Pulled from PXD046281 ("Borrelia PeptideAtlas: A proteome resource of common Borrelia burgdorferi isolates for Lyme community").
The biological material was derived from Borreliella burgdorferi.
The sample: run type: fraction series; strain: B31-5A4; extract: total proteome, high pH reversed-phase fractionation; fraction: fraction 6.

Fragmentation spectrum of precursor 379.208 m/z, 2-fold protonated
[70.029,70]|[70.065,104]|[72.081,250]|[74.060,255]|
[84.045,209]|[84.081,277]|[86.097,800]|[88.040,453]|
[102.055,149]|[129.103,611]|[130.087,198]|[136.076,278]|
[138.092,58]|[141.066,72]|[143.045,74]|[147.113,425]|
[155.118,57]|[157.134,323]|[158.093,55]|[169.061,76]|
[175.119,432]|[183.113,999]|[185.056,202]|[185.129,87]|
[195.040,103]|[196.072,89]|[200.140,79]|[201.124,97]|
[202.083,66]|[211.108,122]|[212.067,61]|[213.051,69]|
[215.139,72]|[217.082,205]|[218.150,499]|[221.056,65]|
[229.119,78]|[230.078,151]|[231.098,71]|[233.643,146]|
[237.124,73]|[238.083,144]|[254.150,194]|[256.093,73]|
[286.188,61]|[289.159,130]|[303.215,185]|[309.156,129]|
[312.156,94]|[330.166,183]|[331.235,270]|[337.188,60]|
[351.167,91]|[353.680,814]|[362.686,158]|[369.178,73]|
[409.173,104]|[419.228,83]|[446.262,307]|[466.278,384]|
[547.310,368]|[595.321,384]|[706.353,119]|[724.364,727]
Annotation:
  70.07 imm P
  72.08 imm V
  84.08 imm K-NH3
  86.10 imm L/I
  129.10 y1-H2O
  130.09 y1-NH3
  147.11 y1
  200.14 y2-H2O
  201.12 y2-NH3
  218.15 y2
  312.16 b3
  331.24 y3
  409.17 b4-H2O
  446.26 y4
Best hit: VPN[Deamidated]N[Deamidated]IAK
Match probability: 0.99
Elemental formula: C33H56N8O12 | Bond coverage: 4 of 6 | Residues the ladder does not order: V1-N3